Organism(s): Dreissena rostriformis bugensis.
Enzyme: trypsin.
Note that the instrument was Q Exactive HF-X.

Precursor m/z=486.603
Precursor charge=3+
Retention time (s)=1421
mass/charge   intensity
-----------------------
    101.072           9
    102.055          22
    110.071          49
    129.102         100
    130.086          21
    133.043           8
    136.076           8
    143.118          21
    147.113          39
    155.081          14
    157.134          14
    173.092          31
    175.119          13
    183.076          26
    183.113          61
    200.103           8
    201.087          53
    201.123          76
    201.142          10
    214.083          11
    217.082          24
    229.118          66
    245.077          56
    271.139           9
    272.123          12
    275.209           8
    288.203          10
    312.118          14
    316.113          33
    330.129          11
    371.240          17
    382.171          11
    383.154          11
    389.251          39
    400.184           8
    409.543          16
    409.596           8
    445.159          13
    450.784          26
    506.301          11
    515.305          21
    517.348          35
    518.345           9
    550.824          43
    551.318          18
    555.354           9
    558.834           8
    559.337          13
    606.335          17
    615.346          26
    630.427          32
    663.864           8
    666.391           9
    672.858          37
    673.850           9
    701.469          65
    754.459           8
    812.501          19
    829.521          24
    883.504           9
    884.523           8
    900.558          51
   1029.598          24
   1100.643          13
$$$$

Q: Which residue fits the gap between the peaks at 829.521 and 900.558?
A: The observed gap, 71.037, agrees with the residue mass of alanine (A), 71.037.

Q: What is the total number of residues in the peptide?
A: Residues: 14.

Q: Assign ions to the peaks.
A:
  147.113 y1
  275.209 y2
  389.251 y4
  517.348 y5
  630.427 y6
  701.469 y7
  829.521 y8
  900.558 y9
  450.784 y9^2
  1029.598 y10
  515.305 y10^2
  1100.643 y11
  550.824 y11^2
  615.346 y12^2
  672.858 y13^2
  229.118 b2
  129.102 y1-18
  130.086 y1-17
  371.240 y4-18
  812.501 y8-17
  506.301 y10-18^2
  606.335 y12-18^2
  663.864 y13-18^2
  201.123 a2
  173.092 internal EA-28
  183.076 internal EA-18
  200.103 internal AQ
  201.087 internal EA
  217.082 internal DE-28
  245.077 internal DE
  271.139 internal AQA
  272.123 internal AEA
  312.118 internal EAE-18
  316.113 internal DEA
  330.129 internal EAE
  400.184 internal AEAQ
  445.159 internal DEAE
  101.072 imm. Q
  102.055 imm. E

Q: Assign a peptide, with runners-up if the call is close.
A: LDEAEAQALKGGKK
Confidence: high

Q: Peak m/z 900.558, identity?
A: Identity of m/z 900.558: y9 - the last 9 residues (AQALKGGKK), charge 1+.

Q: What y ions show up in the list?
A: y1, y2, y4, y5, y6, y7, y8, y9, y10, y11, y12 and y13.

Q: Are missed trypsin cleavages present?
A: Yes, 2; the enzyme did not cut after K10 and K13.